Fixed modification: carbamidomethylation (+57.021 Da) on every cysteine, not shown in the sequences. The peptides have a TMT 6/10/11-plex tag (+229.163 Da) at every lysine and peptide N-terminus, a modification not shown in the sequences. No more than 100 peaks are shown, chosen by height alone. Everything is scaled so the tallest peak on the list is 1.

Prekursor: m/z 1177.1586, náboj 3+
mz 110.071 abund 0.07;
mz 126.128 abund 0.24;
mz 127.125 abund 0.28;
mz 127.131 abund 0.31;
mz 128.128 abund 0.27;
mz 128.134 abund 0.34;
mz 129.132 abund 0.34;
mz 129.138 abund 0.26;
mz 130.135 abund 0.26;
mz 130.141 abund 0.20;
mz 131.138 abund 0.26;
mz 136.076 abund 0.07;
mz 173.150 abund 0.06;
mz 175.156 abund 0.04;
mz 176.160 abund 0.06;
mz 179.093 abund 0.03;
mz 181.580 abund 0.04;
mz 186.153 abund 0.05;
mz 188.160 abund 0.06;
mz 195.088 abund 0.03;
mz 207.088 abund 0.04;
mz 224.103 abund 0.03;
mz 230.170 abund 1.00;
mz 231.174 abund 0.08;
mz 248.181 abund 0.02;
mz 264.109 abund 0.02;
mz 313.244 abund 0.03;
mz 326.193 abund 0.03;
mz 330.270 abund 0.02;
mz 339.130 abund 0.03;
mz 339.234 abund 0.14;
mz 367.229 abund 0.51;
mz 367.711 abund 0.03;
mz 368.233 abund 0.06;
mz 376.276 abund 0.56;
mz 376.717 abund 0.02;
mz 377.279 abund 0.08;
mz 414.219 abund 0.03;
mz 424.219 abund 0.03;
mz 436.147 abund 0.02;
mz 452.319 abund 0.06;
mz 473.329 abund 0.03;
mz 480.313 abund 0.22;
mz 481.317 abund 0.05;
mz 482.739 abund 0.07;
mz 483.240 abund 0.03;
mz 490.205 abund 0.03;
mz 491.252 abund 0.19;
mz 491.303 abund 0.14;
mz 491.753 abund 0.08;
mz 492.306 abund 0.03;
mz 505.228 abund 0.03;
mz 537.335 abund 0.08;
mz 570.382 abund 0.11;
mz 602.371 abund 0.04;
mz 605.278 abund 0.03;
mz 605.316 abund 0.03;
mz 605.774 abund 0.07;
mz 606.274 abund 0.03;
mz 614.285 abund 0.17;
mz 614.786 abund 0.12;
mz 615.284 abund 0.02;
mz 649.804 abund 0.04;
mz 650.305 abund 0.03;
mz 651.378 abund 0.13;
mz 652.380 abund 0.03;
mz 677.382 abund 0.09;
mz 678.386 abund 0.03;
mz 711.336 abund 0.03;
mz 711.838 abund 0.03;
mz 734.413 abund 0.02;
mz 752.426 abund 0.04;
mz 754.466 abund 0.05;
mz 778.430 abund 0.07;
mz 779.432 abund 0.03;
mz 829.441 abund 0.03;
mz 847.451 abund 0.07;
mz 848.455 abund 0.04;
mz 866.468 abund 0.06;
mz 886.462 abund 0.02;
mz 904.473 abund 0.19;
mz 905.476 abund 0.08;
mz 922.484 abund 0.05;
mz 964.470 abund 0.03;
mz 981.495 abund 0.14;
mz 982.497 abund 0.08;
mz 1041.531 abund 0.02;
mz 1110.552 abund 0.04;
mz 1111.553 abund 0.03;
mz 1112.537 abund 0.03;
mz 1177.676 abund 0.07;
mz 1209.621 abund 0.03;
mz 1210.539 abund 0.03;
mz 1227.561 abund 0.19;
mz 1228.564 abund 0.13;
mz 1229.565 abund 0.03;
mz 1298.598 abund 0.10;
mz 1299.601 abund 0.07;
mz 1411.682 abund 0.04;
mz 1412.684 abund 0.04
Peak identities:
* 110.071 = imm(H)
* 126.128 = tag reporter
* 127.125 = tag reporter
* 127.131 = tag reporter
* 128.128 = tag reporter
* 128.134 = tag reporter
* 129.132 = tag reporter
* 129.138 = tag reporter
* 130.135 = tag reporter
* 130.141 = tag reporter
* 131.138 = tag reporter
* 136.076 = imm(Y)
* 195.088 = internal HG
* 230.170 = tag ion
* 231.174 = tag ion M+1
* 326.193 = b4^2+
* 339.234 = a1
* 367.229 = b1
* 367.711 = b5-18^2+
* 368.233 = b1 M+1
* 376.276 = y1
* 376.717 = b5^2+
* 377.279 = y1 M+1
* 452.319 = a2
* 480.313 = b2
* 481.317 = b2 M+1
* 482.739 = b7-17^2+
* 483.240 = b7-17^2+ M+1
* 491.252 = b7^2+
* 491.303 = y2
* 491.753 = b7^2+ M+1
* 492.306 = y2 M+1
* 537.335 = b3
* 605.278 = b9-18^2+
* 605.774 = b9-17^2+
* 606.274 = b9-17^2+ M+1
* 614.285 = b9^2+
* 614.786 = b9^2+ M+1
* 615.284 = b9^2+ M+2
* 649.804 = b10^2+
* 650.305 = b10^2+ M+1
* 651.378 = b4
* 652.380 = b4 M+1
* 677.382 = y3
* 678.386 = y3 M+1
* 734.413 = b5-18
* 752.426 = b5
* 778.430 = y4
* 779.432 = y4 M+1
* 847.451 = y5-98
* 848.455 = y5-98 M+1
* 866.468 = b6
* 904.473 = y6-98
* 905.476 = y6-98 M+1
* 964.470 = b7-17
* 981.495 = b7
* 982.497 = b7 M+1
* 1041.531 = y7-98
* 1112.537 = b8
* 1210.539 = b9-17
* 1227.561 = b9
* 1228.564 = b9 M+1
* 1229.565 = b9 M+2
* 1298.598 = b10
* 1299.601 = b10 M+1
* 1411.682 = b11
* 1412.684 = b11 M+1
Plausible peptides:
#1 HIGNTNDMDAIYNGPS(ph)DVS(ph)HGS(ph)TWDK | weak, 45%
#2 HIGNTNDMDAIY(ph)NGPS(ph)DVSHGS(ph)TWDK | very weak, 20%
#3 HIGNTNDMDAIY(ph)NGPSDVS(ph)HGS(ph)TWDK | very weak, 15%
#4 HIGNTNDMDAIY(ph)NGPS(ph)DVS(ph)HGSTWDK | very weak, 5%
The site of the modification is ambiguous.

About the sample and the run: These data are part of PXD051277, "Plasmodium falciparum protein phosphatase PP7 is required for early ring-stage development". Organism of origin: Plasmodium falciparum 3D7. Recorded for this sample: strain: 3D7 DiCre PP7-HA:loxP; material: schizonts (saponin-lysed parasite pellet); medium: RPMI 1640 with Albumax II in human erythrocytes; extract: SMOAC phosphopeptide enrichment, basic reversed-phase fractionation; tmt channels: vehicle (DMSO) vs rapamycin-induced PP7 disruption, 5 each; fraction: fraction 4. Proteins were proteolysed with trypsin. MS/MS on Orbitrap Eclipse, fragmentation by HCD.